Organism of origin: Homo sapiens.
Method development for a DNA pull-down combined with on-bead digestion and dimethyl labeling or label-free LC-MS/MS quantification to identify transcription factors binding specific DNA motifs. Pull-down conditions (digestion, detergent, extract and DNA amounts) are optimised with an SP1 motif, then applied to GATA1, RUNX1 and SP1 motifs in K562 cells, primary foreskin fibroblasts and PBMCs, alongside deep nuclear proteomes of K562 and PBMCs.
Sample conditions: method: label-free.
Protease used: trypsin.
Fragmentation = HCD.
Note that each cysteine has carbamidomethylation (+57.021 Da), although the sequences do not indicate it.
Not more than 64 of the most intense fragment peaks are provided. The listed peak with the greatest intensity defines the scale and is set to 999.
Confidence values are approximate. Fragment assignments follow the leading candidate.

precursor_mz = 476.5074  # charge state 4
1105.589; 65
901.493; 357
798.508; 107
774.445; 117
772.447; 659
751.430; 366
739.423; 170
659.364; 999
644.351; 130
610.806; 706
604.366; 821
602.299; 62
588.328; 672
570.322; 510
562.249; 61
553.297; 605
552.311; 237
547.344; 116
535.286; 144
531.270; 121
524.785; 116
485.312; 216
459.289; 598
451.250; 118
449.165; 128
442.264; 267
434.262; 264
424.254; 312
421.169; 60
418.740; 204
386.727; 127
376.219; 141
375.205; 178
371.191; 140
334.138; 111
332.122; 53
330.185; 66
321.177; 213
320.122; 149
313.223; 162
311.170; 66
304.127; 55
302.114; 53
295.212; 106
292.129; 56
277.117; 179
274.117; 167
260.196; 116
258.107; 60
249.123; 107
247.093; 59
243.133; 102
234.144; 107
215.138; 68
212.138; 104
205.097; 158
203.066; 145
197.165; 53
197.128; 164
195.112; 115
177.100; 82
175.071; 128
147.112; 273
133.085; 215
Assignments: y1 = 147.112, y3 = 375.205, y5 = 588.328, y6 = 659.364, y6^2 = 330.185, y7 = 772.447, y7^2 = 386.727, y8 = 901.493, y8^2 = 451.250, y9^2 = 524.785, y10 = 1105.589, y10^2 = 553.297, y11^2 = 610.806, b3 = 313.223, b4 = 442.264, b5 = 570.322, y11-NH3^2 = 602.299, b3-H2O = 295.212, b4-H2O = 424.254, b5-H2O = 552.311, int GF-CO = 177.100, int GF = 205.097, int LE-CO = 215.138, int LE = 243.133, int FE-CO = 249.123, int EQ = 258.107, int FE = 277.117, int N(deam)GF = 320.122, int GFE = 334.138, int LEQ = 371.191, int N(deam)GFE = 449.165
Candidates, best first:
- KALEQLN(deam)GFELAGRPMK, 99%
Mods: deamidation on N7
Error: -1.5 ppm
Explained intensity: 59%
Protein match: RNA-binding protein 39 (RBM39, Q14498)
Position in protein: 306-322
Species: Homo sapiens
Neutral mass: 1902.000 Da
Residues the ladder does not order: K1-L3, G13-R14, P15-M16